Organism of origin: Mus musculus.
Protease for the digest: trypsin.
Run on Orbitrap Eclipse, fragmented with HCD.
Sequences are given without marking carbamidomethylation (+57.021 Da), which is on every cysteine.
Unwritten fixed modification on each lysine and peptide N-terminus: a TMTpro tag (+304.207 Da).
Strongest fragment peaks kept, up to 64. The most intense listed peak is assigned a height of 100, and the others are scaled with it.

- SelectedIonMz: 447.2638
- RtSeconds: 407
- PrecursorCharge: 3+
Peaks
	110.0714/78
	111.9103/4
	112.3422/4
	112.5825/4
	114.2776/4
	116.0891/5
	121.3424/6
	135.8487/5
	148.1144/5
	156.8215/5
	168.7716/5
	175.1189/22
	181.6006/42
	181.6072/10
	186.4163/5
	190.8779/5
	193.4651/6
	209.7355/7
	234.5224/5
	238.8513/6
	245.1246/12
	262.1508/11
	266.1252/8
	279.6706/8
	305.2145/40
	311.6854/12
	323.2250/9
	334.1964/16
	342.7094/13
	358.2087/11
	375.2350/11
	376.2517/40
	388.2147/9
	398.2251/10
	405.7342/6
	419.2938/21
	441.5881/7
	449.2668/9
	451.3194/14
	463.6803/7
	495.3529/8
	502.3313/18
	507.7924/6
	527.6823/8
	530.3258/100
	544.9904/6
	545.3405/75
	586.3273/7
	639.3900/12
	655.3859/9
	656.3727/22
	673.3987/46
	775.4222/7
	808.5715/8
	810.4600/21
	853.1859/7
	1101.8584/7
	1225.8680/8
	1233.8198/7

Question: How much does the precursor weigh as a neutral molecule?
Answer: First m/z − 1.00728, then × 3: 1338.770 Da.

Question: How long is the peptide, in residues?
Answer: Number of residues: 9.

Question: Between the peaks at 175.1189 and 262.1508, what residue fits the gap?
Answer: The residue matching the gap of 87.0319 is serine (S), residue mass 87.0320.

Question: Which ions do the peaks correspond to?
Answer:
y1	175.1189
y2	262.1508
y3	375.2350
y5	545.3405
y6	673.3987
y7	810.4600
y7 2+	405.7342
b2	530.3258
b3 2+	334.1964
b4 2+	398.2251
y2-NH3	245.1246
y3-NH3	358.2087
y6-H2O	655.3859
y6-NH3	656.3727
a2	502.3313
a3	639.3900
parent-NH3 3+	441.5881
internal QH	266.1252
immonium H	110.0714
tag ion	305.2145

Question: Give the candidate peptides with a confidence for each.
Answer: PQHQGILSR
Assignment confidence: 99%